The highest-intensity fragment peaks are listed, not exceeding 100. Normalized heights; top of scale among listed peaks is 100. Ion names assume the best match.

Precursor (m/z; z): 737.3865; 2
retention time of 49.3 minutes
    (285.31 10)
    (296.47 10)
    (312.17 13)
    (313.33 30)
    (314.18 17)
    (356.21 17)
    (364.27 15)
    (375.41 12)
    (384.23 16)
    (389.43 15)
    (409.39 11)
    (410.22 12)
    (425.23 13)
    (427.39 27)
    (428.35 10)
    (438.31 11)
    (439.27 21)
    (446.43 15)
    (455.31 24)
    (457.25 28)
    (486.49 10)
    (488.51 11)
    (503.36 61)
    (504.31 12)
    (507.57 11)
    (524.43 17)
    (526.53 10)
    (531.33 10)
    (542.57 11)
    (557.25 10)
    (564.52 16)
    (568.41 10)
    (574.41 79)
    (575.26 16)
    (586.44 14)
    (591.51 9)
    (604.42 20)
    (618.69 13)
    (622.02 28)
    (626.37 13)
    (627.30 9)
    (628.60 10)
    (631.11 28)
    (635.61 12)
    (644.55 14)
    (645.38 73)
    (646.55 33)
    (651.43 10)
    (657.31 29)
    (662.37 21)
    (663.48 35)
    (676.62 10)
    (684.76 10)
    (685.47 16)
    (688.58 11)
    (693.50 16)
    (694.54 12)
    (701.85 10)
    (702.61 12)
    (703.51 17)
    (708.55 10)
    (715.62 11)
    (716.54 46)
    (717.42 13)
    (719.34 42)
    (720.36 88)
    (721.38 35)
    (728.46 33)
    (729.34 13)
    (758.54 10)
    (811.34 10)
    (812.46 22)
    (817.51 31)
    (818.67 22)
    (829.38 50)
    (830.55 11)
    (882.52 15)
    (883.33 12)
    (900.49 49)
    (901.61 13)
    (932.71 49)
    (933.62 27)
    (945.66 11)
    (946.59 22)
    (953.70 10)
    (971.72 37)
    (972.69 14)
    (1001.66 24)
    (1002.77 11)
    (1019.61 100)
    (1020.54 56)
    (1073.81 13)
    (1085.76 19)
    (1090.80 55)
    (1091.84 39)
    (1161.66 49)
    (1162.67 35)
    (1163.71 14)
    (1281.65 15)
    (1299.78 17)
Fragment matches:
y10: 1019.61
y5: 574.41
y6: 645.38
y4: 503.36
y10 isotope: 1020.54
y11: 1090.80
b9: 829.38
y9: 932.71
y12: 1161.66
b10: 900.49
y7: 716.54
y11 isotope: 1091.84
b11: 971.72
y12 isotope: 1162.67
y6 isotope: 646.55
prec-H2O^2+: 728.46
y8: 817.51
b3: 313.33
b7: 657.31
y13^2+: 631.11
y9 isotope: 933.62
a5: 427.39
b5: 455.31
b9-NH3: 812.46
b12: 1085.76
a4: 356.21
b14: 1299.78
b6-H2O: 524.43
y5 isotope: 575.26
b4: 384.23
b10-H2O: 882.52
b14-H2O: 1281.65
y3: 389.43
b11 isotope: 972.69
b10 isotope: 901.61
y7 isotope: 717.42
y4 isotope: 504.31
b9 isotope: 830.55
b5-NH3: 438.31
a3: 285.31
b8: 758.54
Ranking:
1. VNVAASDTAAANTIR, 99%
Elemental formula: C60H104N20O23; Calculated monoisotopic mass: 1472.7583 Da; Share of listed intensity explained: 58%; Backbone bonds with an ion: 12 of 14; Cleavage: one end was not made by the enzyme; Order not shown by the fragments: V1-N2, T13-I14

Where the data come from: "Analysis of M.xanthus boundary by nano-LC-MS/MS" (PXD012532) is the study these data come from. Sample: Myxococcus xanthus DK 1622. Recorded for this sample: strain: DK1622; material: colony cells from interaction zone; medium: CTT agar (1.5%); pairing: wild type with wild type (non-boundary); genotype: wild type. Protein cleavage by trypsin. Acquisition details: instrument LTQ Orbitrap Velos, fragmentation CID. Low-resolution MS/MS; allow 0.5 m/z on fragment masses.